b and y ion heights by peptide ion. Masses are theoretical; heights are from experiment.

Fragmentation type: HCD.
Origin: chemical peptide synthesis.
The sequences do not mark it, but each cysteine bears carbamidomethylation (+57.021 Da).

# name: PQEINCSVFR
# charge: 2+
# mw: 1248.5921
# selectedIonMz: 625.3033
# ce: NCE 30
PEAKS
• 175.119 | 9.0 (y1+)
• 226.119 | 59.0 (b2+)
• 322.187 | 10.0 (y2+)
• 355.161 | 36.0 (b3+)
• 421.256 | 4.0 (y3+)
• 448.226 | 2.0 (y7++)
• 468.245 | 9.0 (b4+)
• 508.288 | 10.0 (y4+)
• 576.777 | 6.0 (y9++)
• 582.288 | 3.0 (b5+)
• 668.318 | 17.0 (y5+)
• 782.361 | 48.0 (y6+)
• 895.445 | 43.0 (y7+)
• 1024.488 | 100.0 (y8+)
• 1152.547 | 27.0 (y9+)

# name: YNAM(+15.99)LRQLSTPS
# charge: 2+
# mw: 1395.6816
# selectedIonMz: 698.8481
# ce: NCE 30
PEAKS
• 203.103 | 34.0 (y2+)
• 278.114 | 22.0 (b2+)
• 304.150 | 100.0 (y3+)
• 349.151 | 9.0 (b3+)
• 391.182 | 21.0 (y4+)
• 447.219 | 4.0 (b7++)
• 496.186 | 3.0 (b4+)
• 503.761 | 3.0 (b8++)
• 524.776 | 2.0 (y9++)
• 547.277 | 7.0 (b9++)
• 609.270 | 1.0 (b5+)
• 765.371 | 4.0 (b6+)
• 788.426 | 12.0 (y7+)
• 893.430 | 6.0 (b7+)
• 901.510 | 7.0 (y8+)
• 1006.514 | 22.0 (b8+)
• 1048.546 | 6.0 (y9+)
• 1093.546 | 67.0 (b9+)
• 1119.583 | 13.0 (y10+)
• 1194.594 | 9.0 (b10+)
• 1233.626 | 3.0 (y11+)

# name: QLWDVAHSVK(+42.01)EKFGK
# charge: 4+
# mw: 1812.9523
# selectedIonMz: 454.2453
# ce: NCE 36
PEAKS
• 147.113 | 41.0 (y1+)
• 204.134 | 83.0 (y2+)
• 242.150 | 9.0 (b2+)
• 351.203 | 100.0 (y3+)
• 367.873 | 46.0 (y9+++)
• 389.727 | 23.0 (y6++)
• 391.552 | 13.0 (y10+++)
• 479.298 | 45.0 (y4+)
• 482.777 | 20.0 (y8++)
• 551.306 | 92.0 (y9++)
• 586.825 | 64.0 (y10++)
• 608.340 | 47.0 (y5+)
• 636.359 | 11.0 (y11++)
• 693.872 | 37.0 (y12++)
• 778.446 | 70.0 (y6+)
• 877.514 | 33.0 (y7+)
• 964.546 | 84.0 (y8+)

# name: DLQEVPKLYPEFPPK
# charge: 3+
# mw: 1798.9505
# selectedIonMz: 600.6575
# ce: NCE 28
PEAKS
• 147.113 | 6.7 (y1+)
• 229.118 | 45.0 (b2+)
• 244.166 | 6.7 (y2+)
• 341.218 | 45.0 (y3+)
• 357.177 | 26.7 (b3+)
• 357.695 | 45.0 (y6++)
• 405.721 | 1.7 (b7++)
• 439.226 | 6.7 (y7++)
• 486.219 | 16.7 (b4+)
• 488.287 | 21.7 (y4+)
• 559.816 | 6.7 (y9++)
• 585.288 | 13.3 (b5+)
• 608.342 | 93.3 (y10++)
• 617.329 | 6.7 (y5+)
• 657.876 | 38.3 (y11++)
• 714.382 | 76.7 (y6+)
• 722.398 | 70.0 (y12++)
• 778.903 | 10.0 (b13++)
• 786.427 | 100.0 (y13++)
• 810.436 | 3.3 (b7+)
• 877.445 | 16.7 (y7+)
• 923.520 | 18.3 (b8+)
• 990.529 | 11.7 (y8+)
• 1086.583 | 5.0 (b9+)
• 1118.625 | 1.7 (y9+)
• 1215.677 | 13.3 (y10+)

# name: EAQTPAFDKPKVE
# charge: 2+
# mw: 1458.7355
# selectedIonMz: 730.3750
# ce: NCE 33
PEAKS
• 148.060 | 5.0 (y1+)
• 201.087 | 19.0 (b2+)
• 247.129 | 12.0 (y2+)
• 329.146 | 55.0 (b3+)
• 375.224 | 8.0 (y3+)
• 430.193 | 41.0 (b4+)
• 431.737 | 3.0 (y7++)
• 467.256 | 4.0 (y8++)
• 472.277 | 48.0 (y4+)
• 515.782 | 47.0 (y9++)
• 566.306 | 14.0 (y10++)
• 600.372 | 27.0 (y5+)
• 630.335 | 2.0 (y11++)
• 656.848 | 4.0 (b12++)
• 665.854 | 2.0 (y12++)
• 715.398 | 17.0 (y6+)
• 862.467 | 16.0 (y7+)
• 933.504 | 13.0 (y8+)
• 1030.557 | 100.0 (y9+)
• 1131.604 | 18.0 (y10+)
• 1259.663 | 1.0 (y11+)